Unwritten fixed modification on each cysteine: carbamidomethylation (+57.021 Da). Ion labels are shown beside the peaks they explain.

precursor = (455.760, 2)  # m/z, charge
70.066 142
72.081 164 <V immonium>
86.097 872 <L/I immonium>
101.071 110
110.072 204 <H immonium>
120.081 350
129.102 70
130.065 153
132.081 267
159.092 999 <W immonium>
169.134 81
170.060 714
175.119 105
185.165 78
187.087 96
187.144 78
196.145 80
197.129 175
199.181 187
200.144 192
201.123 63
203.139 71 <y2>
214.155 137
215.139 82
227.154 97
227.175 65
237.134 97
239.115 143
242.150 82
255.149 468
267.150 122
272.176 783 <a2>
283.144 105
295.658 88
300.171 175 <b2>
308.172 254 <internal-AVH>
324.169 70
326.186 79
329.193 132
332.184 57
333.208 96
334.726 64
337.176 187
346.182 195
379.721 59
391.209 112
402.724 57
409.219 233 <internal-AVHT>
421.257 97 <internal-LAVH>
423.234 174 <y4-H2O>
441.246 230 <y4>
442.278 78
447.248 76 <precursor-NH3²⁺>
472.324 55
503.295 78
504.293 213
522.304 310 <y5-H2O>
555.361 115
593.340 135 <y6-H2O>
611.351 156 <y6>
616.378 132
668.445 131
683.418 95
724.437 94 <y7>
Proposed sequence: WLAVHTLA (0.70)

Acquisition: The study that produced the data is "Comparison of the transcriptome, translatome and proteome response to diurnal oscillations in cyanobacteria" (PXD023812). The material is from Synechocystis sp. PCC 6803 substr. GT-I. Conditions of this sample: strain: PCC 6803 substrain GT-I; material: cells; medium: BG-11; setting: turbidostat photobioreactor, artificial day-night light regime, 7% CO2. Digestion of the proteins employed trypsin. Run on Q Exactive HF, fragmented with HCD.